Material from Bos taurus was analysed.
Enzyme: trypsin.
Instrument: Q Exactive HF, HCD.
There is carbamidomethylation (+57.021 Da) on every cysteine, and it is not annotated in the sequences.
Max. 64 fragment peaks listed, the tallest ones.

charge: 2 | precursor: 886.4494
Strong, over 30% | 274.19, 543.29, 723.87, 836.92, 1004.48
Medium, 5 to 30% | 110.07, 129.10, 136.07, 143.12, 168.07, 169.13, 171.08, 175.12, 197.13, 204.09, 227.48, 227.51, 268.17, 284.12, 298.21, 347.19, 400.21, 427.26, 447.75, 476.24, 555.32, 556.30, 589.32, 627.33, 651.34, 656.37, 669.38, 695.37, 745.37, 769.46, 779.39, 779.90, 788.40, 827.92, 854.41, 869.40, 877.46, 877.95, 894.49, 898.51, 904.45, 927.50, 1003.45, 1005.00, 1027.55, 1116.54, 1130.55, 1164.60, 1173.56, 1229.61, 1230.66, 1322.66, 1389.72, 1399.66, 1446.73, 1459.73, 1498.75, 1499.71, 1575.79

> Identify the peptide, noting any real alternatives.
VPEGPGAHEELLPGDVR
Confidence: high, 99%
Other candidates: none

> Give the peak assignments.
{"175.12": "y1", "274.19": "y2", "543.29": "y5", "656.37": "y6", "769.46": "y7", "898.51": "y8", "1027.55": "y9", "1164.60": "y10", "1389.72": "y13", "695.37": "y13++", "1446.73": "y14", "723.87": "y14++", "1575.79": "y15", "788.40": "y15++", "836.92": "y16++", "197.13": "b2", "745.37": "b8", "1003.45": "b10", "1116.54": "b11", "1229.61": "b12", "779.39": "y15-H2O++", "827.92": "y16-H2O++", "169.13": "a2", "877.46": "prec-H2O++", "877.95": "prec-NH3++", "268.17": "LPG internal", "284.12": "PEG internal", "110.07": "imm H", "779.90": "y15-H2O++ isotope"}

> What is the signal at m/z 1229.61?
m/z 1229.61 represents b12, namely the first 12 residues (VPEGPGAHEELL), charge 1+.

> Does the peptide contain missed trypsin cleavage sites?
It has none.

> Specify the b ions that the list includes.
b2, b8, b10, b11 and b12.